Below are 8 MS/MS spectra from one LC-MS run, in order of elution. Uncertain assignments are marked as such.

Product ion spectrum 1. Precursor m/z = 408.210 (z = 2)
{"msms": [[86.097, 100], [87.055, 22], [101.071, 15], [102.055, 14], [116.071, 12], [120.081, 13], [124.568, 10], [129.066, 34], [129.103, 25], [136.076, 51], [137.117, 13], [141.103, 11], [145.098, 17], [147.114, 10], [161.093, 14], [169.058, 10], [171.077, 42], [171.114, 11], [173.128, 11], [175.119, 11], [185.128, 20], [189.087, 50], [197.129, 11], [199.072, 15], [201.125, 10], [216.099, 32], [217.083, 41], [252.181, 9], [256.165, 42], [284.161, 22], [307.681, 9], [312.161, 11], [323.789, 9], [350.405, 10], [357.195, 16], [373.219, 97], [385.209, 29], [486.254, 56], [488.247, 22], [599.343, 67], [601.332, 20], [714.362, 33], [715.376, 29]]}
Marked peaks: 185.13 = y(1) +R(+10); 256.17 = y(2) +A; 385.21 = y(3) +E; 486.25 = y(4) +T; 599.34 = y(5) +L; 714.36 = y(6) +D; 217.08 = b(2) +TD; 199.07 = b(2)-H2O; 312.16 = b(3)-H2O; 189.09 = a(2); 86.10 = Imm-L/I; 102.06 = Imm-E
Likeliest peptide: TDLTEAR(+10)
P(correct): 99%
Chemical formula: C26[13C]6H56N6[15N]4O14
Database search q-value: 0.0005
Stretches of unproven order: none

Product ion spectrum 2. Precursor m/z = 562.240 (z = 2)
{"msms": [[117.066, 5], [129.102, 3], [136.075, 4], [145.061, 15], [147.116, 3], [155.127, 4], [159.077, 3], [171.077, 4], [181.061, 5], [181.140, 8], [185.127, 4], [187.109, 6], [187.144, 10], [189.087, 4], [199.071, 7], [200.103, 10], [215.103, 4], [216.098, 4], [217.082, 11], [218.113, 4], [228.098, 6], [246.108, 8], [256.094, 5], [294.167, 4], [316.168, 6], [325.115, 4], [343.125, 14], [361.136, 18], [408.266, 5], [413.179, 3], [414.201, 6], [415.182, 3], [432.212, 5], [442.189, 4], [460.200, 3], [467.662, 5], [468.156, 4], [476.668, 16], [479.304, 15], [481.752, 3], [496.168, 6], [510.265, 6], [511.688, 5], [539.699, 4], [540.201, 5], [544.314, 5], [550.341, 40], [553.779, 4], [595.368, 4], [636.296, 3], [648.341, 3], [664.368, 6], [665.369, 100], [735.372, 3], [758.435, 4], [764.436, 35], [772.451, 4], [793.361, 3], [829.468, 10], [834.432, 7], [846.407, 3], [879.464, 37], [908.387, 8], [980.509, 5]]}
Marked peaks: 185.13 = y(1) +R(+10); 316.17 = y(2) +M; 793.36 = y(6); 908.39 = y(7) +D; 216.10 = b(2) +SQ; 199.07 = b(2)-NH3
Likeliest peptide: SQDQFSDMR(+10)
P(correct): 25%
Alternative assignments: none of these, probability 75%

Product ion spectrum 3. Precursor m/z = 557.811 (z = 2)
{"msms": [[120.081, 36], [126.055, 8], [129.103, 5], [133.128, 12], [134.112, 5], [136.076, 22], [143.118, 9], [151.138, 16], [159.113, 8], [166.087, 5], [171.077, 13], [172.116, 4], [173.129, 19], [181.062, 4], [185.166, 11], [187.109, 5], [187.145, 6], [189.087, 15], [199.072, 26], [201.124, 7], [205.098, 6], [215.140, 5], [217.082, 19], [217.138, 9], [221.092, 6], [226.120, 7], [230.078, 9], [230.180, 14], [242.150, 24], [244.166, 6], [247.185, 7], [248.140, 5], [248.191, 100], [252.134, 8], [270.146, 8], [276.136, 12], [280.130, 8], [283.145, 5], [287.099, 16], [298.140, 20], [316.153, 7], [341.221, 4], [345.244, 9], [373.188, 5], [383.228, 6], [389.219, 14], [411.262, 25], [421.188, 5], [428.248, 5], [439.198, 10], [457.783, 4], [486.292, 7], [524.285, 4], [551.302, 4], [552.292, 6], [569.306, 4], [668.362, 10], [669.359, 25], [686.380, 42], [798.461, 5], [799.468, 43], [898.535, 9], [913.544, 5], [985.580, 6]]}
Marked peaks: 151.14 = y(1) +K(+4); 248.19 = y(2) +P; 686.38 = y(5) +QFY; 799.47 = y(6) +L; 898.54 = y(7) +V; 985.58 = y(8) +S; 217.08 = b(2) +ES; 316.15 = b(3) +V; 133.13 = y(1)-H2O; 134.11 = y(1)-NH3; 230.18 = y(2)-H2O; 669.36 = y(5)-NH3; 199.07 = b(2)-H2O; 298.14 = b(3)-H2O; 189.09 = a(2); 159.11 = SV-CO internal; 187.11 = SV internal; 242.15 = LQ internal; 248.14 = QF-CO internal; 276.14 = QF internal; 341.22 = VLQ internal; 389.22 = LQF internal; 428.25 = SVLQ internal; 439.20 = QFY internal; 120.08 = Imm-F; 136.08 = Imm-Y
Likeliest peptide: ESVLQFYPK(+4)
P(correct): 99%
Chemical formula: C53H75[2H]4N11O15
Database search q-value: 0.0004
Protein: SUMO-activating enzyme subunit 2 (UBA2, Q9UBT2)
Stretches of unproven order: Q5-Y7

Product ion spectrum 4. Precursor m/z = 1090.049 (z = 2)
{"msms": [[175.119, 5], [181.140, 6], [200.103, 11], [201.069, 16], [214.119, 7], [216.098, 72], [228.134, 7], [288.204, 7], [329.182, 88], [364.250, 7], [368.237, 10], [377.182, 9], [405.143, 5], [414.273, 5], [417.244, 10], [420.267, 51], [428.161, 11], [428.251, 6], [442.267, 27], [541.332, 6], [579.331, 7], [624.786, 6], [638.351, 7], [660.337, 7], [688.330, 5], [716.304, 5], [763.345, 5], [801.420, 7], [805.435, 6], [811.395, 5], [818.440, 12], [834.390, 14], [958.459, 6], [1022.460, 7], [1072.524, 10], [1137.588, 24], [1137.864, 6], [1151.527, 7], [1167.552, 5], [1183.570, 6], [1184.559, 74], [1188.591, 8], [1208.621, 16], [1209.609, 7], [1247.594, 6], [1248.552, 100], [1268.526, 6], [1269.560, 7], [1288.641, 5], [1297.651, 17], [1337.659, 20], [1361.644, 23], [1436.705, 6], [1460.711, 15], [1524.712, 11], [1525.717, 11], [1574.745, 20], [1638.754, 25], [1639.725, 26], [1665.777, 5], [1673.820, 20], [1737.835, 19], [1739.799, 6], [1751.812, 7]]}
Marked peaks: 175.12 = y(1) +R; 288.20 = y(2) +L; 417.24 = y(3) +E; 660.34 = y(5) +QD; 1022.46 = y(8) +NM(ox)T; 1248.55 = y(10) +PQ(deam); 624.79 = y(10)++; 1361.64 = y(11) +L; 1524.71 = y(12) +Y; 1638.75 = y(13) +N; 1737.84 = y(14) +V; 216.10 = b(2) +TN; 329.18 = b(3) +L; 442.27 = b(4) +I; 541.33 = b(5) +V; 818.44 = b(7) +NY; 958.46 = y(8)-CH4SO; 1184.56 = y(10)-CH4SO; 1460.71 = y(12)-CH4SO; 1574.75 = y(13)-CH4SO; 1673.82 = y(14)-CH4SO; 638.35 = b(6)-NH3; 801.42 = b(7)-NH3; 414.27 = a(4); 214.12 = VN internal; 228.13 = NL internal; 377.18 = VNY internal; 1525.72 = y(12) M+1
Likeliest peptide: TNLIVNYLPQ(deam)NM(ox)TQDELR
P(correct): 85%
Alternative assignments: none of these, probability 15%
Chemical formula: C93H151N25O33S
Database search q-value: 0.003
Protein: ELAV-like protein 1 (ELAVL1, Q15717)
Stretches of unproven order: T1-N2, P9-Q10, N11-T13, Q14-D15

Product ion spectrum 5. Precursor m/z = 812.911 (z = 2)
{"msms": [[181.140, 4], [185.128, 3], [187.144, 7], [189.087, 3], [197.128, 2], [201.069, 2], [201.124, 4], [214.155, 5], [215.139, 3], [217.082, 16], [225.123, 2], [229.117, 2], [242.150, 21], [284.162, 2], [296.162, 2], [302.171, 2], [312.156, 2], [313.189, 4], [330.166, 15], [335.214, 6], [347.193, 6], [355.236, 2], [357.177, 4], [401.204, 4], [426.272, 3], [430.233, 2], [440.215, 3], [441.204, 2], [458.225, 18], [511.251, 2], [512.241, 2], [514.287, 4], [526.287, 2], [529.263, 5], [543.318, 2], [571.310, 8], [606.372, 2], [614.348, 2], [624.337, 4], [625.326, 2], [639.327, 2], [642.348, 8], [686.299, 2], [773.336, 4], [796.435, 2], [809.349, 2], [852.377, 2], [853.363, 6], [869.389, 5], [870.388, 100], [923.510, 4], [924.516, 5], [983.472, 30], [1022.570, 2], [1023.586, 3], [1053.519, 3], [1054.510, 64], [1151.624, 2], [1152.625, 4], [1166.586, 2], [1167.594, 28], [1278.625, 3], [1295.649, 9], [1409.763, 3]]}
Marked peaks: 181.14 = y(1) +R[+6.0201]; 686.30 = y(5); 773.34 = y(6) +S; 870.39 = y(7) +P; 983.47 = y(8) +L; 1054.51 = y(9) +A; 1167.59 = y(10) +I; 1295.65 = y(11) +Q; 217.08 = b(2) +TD; 330.17 = b(3) +I; 458.23 = b(4) +Q; 571.31 = b(5) +I; 642.35 = b(6) +A; 852.38 = y(7)-H2O; 853.36 = y(7)-NH3; 1278.63 = y(11)-NH3; 639.33 = y(11)-H2O++; 312.16 = b(3)-H2O; 440.22 = b(4)-H2O; 624.34 = b(6)-H2O; 625.33 = b(6)-NH3; 189.09 = a(2); 302.17 = a(3); 430.23 = a(4); 543.32 = a(5); 614.35 = a(6); 185.13 = IA internal; 201.12 = DI-CO internal; 214.16 = IQ-CO internal; 229.12 = DI internal; 242.15 = IQ internal; 313.19 = QIA internal; 355.24 = IQI internal; 357.18 = DIQ internal; 426.27 = IQIA internal
Likeliest peptide: TDIQIALPSGC[+125.0477]YGR[+6.0201]
P(correct): 90%
Protein: Deoxyuridine 5'-triphosphate nucleotidohydrolase, mitochondrial (DUT, P33316)

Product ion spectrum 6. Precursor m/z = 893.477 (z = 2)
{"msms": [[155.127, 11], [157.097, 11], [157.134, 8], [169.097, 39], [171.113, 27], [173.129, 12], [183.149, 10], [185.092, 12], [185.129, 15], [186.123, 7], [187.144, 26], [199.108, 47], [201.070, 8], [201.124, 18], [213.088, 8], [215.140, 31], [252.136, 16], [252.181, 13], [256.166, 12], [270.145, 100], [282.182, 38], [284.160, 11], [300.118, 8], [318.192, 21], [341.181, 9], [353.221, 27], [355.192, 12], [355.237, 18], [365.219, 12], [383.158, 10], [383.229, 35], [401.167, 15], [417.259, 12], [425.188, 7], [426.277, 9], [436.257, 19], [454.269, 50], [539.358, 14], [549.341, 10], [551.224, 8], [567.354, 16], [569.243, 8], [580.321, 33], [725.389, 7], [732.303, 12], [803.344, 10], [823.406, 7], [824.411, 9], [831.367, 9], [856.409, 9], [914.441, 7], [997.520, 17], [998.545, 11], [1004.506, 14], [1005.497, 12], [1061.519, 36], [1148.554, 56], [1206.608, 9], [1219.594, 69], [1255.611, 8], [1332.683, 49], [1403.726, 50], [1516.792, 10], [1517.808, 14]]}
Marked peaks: 155.13 = y(1) +K[+8.0142]; 318.19 = y(2) +Y; 417.26 = y(3) +V; 580.32 = y(4) +Y; 1004.51 = y(7) +PC[+125.0477]V; 1061.52 = y(8) +G; 1148.55 = y(9) +S; 1219.59 = y(10) +A; 1332.68 = y(11) +L; 1403.73 = y(12) +A; 1516.79 = y(13) +L; 199.11 = b(2) +TP; 270.15 = b(3) +A; 383.23 = b(4) +L; 454.27 = b(5) +A; 567.35 = b(6) +L; 1206.61 = b(12); 252.14 = b(3)-H2O; 365.22 = b(4)-H2O; 436.26 = b(5)-H2O; 549.34 = b(6)-H2O; 171.11 = a(2); 355.24 = a(4); 539.36 = a(6); 157.13 = AL-CO internal; 169.10 = PA internal; 185.13 = AL internal; 256.17 = ALA internal; 282.18 = PAL internal; 353.22 = PALA internal; 425.19 = PC[+125.0477]V internal; 1517.81 = y(13) M+1
Likeliest peptide: TPALALASGPC[+125.0477]VYVYK[+8.0142]
P(correct): 90%
Protein: BBSome complex member BBS1 (BBS1, Q8NFJ9)

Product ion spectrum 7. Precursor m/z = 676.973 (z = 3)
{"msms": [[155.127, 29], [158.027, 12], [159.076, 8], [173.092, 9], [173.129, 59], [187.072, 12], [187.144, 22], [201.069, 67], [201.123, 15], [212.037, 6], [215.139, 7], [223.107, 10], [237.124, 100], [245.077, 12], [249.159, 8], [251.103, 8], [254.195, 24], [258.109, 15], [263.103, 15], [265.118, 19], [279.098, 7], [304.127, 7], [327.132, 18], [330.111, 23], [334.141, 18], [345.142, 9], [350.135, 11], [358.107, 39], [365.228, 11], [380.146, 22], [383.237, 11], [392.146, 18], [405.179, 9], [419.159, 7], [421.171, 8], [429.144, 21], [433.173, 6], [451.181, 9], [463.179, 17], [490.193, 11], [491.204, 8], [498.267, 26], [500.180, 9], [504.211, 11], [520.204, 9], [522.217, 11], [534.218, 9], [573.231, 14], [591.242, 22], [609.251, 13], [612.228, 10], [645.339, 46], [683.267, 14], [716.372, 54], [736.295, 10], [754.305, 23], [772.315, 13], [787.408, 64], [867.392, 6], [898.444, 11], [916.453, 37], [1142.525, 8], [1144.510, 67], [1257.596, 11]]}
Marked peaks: 155.13 = y(1) +K[+8.0142]; 254.20 = y(2) +V; 383.24 = y(3) +E; 498.27 = y(4) +D; 645.34 = y(5) +F; 716.37 = y(6) +A; 787.41 = y(7) +A; 916.45 = y(8) +E; 1144.51 = y(9) +C[+125.0477]; 1257.60 = y(10) +I; 265.12 = b(2) +TY; 380.15 = b(3) +D; 451.18 = b(4) +A; 522.22 = b(5) +A; 609.25 = b(6) +S; 772.32 = b(7) +Y; 365.23 = y(3)-H2O; 898.44 = y(8)-H2O; 433.17 = b(4)-H2O; 504.21 = b(5)-H2O; 591.24 = b(6)-H2O; 754.31 = b(7)-H2O; 867.39 = b(8)-H2O; 237.12 = a(2); 159.08 = AS internal; 187.07 = DA internal; 223.11 = SY-CO internal; 245.08 = DE internal; 251.10 = SY internal; 258.11 = DAA internal; 263.10 = FD internal; 279.10 = YD internal; 330.11 = C[+125.0477]E-CO internal; 334.14 = AFD internal; 345.14 = DAAS internal; 350.14 = YDA internal; 358.11 = C[+125.0477]E internal; 392.15 = FDE internal; 405.18 = AAFD internal; 421.17 = YDAA internal; 429.14 = C[+125.0477]EA internal; 500.18 = C[+125.0477]EAA internal
Likeliest peptide: TYDAASYIC[+125.0477]EAAFDEVK[+8.0142]
P(correct): 90%
Protein: Lamina-associated polypeptide 2, isoform alpha (TMPO, P42166)

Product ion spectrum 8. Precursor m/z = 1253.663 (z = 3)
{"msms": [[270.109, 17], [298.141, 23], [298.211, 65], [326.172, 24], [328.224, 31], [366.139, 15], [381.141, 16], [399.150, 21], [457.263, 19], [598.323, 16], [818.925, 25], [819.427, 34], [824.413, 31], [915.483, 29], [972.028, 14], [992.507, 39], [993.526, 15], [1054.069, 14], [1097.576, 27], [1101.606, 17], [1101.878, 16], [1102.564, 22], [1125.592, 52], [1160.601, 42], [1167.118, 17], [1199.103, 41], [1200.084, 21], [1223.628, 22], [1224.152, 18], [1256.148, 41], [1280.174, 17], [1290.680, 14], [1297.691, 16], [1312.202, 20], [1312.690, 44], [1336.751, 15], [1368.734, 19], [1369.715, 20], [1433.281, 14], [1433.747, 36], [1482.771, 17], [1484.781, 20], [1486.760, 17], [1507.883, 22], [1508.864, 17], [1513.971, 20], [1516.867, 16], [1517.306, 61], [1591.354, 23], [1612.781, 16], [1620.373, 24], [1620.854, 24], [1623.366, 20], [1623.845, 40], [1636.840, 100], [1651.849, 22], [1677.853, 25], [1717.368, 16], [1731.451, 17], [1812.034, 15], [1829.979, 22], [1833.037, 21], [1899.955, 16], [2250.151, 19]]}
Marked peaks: 298.21 = y(2) +LR(+10); 598.32 = y(5) +GQD; 824.41 = y(7) +PE; 992.51 = y(9) +PA; 1160.60 = y(11) +PA; 1482.77 = y(14) +PPQ; 1636.84 = y(16) +PG; 818.93 = y(16)++; 1829.98 = y(18) +GK(+8); 915.48 = y(18)++; 972.03 = y(19)++ +L; 2250.15 = y(22) +GSY; 1125.59 = y(22)++; 1199.10 = y(23)++ +M(ox); 1312.20 = y(25)++ +LL; 1368.73 = y(26)++ +L; 1517.31 = y(29)++ +PAE; 1623.37 = y(31)++ +PD; 1651.85 = y(32)++ +G; 328.22 = b(3) +TLL; 457.26 = b(4) +E; 1101.61 = b(21)-H2O++; 270.11 = GPD internal; 298.14 = PAE internal; 399.15 = EGPD internal; 819.43 = y(16)++ M+1
Likeliest peptide: TLLEGPDPAELLLM(ox)GSYLGK(+8)PGPPQPAPAPEGQDLR(+10)
P(correct): 90%
Chemical formula: C155[13C]12H266N36[15N]6O53S
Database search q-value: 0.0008
Protein: Nuclear envelope pore membrane protein POM 121C (POM121C, A8CG34)
Stretches of unproven order: T1-L3, P6-D7, P8-E10, G15-Y17, G19-K20, P21-G22, P23-Q25, P26-A27, P28-A29, P30-E31, G32-D34, L35-R36

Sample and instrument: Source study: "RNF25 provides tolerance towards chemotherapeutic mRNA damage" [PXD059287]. Species of origin: Homo sapiens. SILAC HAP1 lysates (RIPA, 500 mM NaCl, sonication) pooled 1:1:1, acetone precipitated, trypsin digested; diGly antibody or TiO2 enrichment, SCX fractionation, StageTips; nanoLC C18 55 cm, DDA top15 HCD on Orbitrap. The sample: strain: HAP1; material: cells; dose: 5 µM; time: 4 hours; extract: diGly (ubiquitin remnant) peptide enrichment. Digestion enzyme: trypsin. Instrument: Q Exactive Plus (fragmentation by HCD).